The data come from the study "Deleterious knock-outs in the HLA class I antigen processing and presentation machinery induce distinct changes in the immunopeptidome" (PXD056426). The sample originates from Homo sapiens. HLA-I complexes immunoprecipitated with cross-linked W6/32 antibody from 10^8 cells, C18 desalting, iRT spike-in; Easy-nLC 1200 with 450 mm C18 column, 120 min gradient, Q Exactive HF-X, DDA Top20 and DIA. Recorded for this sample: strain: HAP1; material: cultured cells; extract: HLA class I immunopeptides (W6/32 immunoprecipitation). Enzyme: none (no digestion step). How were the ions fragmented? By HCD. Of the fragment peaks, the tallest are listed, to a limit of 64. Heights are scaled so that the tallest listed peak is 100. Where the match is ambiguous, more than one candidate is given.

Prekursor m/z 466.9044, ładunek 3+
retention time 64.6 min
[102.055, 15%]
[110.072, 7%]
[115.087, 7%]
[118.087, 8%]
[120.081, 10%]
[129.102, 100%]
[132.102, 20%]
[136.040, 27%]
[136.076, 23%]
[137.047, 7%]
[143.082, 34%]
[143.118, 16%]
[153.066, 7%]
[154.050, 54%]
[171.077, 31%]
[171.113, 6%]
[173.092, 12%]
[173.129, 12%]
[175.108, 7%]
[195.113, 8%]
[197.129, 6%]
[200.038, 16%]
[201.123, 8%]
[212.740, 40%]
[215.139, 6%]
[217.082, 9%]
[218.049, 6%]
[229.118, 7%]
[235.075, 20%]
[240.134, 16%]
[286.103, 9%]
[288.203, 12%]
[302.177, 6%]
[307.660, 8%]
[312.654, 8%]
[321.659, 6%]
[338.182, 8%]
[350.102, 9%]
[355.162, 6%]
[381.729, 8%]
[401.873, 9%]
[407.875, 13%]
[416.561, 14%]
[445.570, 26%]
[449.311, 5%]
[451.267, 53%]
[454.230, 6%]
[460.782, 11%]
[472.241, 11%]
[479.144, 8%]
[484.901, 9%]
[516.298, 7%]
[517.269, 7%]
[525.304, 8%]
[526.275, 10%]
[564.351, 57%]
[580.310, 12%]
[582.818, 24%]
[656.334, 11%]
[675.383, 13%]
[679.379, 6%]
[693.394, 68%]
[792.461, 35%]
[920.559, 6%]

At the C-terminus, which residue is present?
L/I = leucine or isoleucine.

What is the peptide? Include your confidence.
1. SM[+15.9949]DEKVELYRI (confidence 99%)

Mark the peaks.
y1 at 132.102, y2 at 288.203, y3 at 451.267, y4 at 564.351, y5 at 693.394, y6 at 792.461, y7 at 920.559, y7 2+ at 460.782, y8 2+ at 525.304, y9 2+ at 582.818, y10 2+ at 656.334, b2 at 235.075, b3 at 350.102, b4 at 479.144, y5-H2O at 675.383, y8-H2O 2+ at 516.298, b2-CH4SO at 171.077, b3-CH4SO at 286.103, precursor-CH4SO 3+ at 445.570, int. DEKV at 472.241, imm E at 102.055, imm Y at 136.076

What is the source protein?
Cytochrome c oxidase subunit 4 isoform 1, mitochondrial (COX4I1, P13073), residues 74 to 84.

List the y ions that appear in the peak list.
y1, y2, y3, y4, y5, y6, y7, y8, y9 and y10.

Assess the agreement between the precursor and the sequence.
m/z calculated: 466.9026. Resulting error: +3.8 ppm.